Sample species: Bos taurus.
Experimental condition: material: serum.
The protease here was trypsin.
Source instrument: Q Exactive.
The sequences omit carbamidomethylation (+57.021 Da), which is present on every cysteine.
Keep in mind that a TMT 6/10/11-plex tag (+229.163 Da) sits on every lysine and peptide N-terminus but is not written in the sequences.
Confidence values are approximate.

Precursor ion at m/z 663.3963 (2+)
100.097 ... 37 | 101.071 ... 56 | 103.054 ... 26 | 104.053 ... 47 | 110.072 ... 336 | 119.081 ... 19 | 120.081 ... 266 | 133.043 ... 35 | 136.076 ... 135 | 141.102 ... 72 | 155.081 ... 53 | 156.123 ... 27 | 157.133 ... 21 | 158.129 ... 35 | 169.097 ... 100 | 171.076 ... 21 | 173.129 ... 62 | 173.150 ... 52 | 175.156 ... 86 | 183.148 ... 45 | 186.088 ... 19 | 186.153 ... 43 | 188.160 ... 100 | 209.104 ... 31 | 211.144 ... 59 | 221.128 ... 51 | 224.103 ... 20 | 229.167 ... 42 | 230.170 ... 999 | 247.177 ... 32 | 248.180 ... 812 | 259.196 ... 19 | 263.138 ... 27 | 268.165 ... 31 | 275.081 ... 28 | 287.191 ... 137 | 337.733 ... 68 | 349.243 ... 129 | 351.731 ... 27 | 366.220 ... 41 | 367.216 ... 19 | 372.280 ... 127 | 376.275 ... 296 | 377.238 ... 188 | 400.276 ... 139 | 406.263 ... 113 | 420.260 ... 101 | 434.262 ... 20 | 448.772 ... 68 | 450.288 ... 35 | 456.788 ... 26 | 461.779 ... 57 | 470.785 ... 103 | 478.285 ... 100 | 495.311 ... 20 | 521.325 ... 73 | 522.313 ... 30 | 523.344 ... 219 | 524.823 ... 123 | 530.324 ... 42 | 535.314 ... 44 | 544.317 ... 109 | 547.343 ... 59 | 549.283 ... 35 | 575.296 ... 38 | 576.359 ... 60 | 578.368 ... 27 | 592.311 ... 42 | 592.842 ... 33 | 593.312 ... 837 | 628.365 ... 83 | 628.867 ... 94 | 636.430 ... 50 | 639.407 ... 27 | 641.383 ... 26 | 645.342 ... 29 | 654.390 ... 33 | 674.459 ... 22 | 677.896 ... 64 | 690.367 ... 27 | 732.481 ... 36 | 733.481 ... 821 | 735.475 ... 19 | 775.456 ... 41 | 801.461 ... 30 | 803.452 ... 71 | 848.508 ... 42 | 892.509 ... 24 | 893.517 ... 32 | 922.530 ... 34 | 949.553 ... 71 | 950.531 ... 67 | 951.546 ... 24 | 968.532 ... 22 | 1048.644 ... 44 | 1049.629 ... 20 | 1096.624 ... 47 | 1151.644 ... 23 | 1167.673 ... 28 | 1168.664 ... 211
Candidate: FTDPLFK
Confidence in the match: 0.99
Matched intensity: 44% | Observed mass: 1324.778 Da | Residues whose order the peaks leave open: none
Assigned peaks: 120.081 imm F | 230.170 whole tag | 349.243 a1 | 376.275 y1 | 377.238 b1 | 450.288 a2 | 478.285 b2 | 523.344 y2 | 575.296 b3-H2O | 593.312 b3 | 636.430 y3 | 654.390 parent-H2O++ | 690.367 b4 | 733.481 y4 | 775.456 a5 | 803.452 b5 | 848.508 y5 | 949.553 y6